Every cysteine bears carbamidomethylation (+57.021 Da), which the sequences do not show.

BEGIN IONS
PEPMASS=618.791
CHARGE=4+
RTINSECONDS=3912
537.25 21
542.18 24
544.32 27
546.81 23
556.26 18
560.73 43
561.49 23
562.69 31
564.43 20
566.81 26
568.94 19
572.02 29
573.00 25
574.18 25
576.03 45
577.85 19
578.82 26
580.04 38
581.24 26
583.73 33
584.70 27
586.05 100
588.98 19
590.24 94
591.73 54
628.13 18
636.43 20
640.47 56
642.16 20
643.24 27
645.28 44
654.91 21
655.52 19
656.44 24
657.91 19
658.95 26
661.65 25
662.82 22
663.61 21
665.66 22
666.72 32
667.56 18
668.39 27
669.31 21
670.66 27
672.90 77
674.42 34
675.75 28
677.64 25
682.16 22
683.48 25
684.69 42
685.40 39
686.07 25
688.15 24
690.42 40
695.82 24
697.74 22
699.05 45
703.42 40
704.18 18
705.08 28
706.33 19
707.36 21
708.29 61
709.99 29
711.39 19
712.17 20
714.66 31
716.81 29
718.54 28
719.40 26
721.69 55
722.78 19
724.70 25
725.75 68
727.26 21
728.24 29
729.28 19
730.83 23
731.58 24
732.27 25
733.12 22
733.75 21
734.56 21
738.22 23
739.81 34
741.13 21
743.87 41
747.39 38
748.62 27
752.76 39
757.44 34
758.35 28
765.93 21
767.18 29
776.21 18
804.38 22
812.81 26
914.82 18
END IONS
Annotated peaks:
* 544.32 = y5
* 645.28 = y6
Suggested sequence: DGGAYKKMWFQQAMGKTSAETH
Certainty: strong, 85%
Molecular formula: C108H162N30O33S2
Theoretical neutral mass: 2471.1362 Da
Backbone bonds with an ion: 2 of 21
Neutral mass: 2471.135 Da

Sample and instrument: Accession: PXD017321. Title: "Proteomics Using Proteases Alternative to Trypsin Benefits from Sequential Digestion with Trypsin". Source organism: Schizosaccharomyces pombe OY26. Which instrument and fragmentation? LTQ Orbitrap Elite and CID. The fragment scans are low resolution (about ±0.5 m/z).